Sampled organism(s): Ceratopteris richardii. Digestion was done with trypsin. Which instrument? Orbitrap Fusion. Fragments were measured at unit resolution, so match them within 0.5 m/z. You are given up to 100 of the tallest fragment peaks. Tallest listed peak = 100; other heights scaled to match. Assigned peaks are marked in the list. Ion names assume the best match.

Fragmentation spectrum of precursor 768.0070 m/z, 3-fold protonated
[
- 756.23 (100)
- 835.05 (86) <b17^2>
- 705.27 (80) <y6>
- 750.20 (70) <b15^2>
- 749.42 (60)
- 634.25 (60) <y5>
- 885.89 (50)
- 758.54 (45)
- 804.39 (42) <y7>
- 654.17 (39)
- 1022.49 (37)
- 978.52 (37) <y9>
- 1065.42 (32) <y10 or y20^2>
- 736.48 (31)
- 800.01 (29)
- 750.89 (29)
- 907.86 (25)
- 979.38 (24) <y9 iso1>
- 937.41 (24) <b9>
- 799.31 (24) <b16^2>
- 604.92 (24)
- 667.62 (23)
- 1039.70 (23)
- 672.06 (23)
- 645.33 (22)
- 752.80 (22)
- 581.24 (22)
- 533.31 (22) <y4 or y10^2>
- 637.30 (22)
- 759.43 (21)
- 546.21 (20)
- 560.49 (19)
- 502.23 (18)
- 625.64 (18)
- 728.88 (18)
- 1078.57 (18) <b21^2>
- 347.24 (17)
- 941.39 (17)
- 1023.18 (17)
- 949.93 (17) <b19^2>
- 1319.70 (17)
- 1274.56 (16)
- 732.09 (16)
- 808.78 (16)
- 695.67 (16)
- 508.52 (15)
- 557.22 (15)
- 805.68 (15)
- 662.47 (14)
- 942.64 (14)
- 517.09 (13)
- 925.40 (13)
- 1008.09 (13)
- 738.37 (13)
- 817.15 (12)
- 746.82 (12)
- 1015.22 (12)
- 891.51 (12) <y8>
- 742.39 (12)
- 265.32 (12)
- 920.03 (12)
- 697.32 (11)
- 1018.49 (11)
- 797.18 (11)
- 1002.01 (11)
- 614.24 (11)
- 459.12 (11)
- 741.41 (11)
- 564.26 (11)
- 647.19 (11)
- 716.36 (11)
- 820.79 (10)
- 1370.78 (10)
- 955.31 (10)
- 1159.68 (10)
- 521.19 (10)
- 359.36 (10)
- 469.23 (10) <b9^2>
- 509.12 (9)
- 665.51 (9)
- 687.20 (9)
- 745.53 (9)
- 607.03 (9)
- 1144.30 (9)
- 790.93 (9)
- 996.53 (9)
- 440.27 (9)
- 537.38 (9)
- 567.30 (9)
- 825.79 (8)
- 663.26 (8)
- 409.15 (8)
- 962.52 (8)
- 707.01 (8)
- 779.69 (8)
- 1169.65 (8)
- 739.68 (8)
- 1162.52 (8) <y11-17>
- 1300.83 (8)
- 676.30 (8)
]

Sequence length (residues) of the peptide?
Residues: 22.

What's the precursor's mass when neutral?
2300.999 Da [(m/z − 1.00728) × 3].

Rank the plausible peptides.
ATGHDNDPESVNSSSVATEEQK
Match confidence: near certain